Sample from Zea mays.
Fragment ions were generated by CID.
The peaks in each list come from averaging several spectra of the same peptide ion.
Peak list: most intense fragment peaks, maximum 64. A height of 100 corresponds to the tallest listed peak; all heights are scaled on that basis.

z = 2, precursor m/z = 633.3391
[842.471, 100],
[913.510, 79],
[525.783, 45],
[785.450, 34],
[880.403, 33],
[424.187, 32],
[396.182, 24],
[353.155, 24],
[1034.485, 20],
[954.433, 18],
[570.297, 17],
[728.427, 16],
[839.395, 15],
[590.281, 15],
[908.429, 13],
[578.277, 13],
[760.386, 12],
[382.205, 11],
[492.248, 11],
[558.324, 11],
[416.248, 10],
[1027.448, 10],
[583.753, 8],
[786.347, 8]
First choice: GASHAGGGLAAGIAR (99%)
PTMs: none | Cleavages seen: 7 of 14 | Residues whose order the peaks leave open: G1-S3, G8-L9, G12-R15
Peak identities:
| m/z | ion |
|---|---|
| 842.47 | y10 |
| 913.51 | y11 |
| 525.78 | y12++ |
| 785.45 | y9 |
| 424.19 | b5 |
| 353.16 | b4 |
| 728.43 | y8 |
| 558.32 | y6 |
| 416.25 | y4 |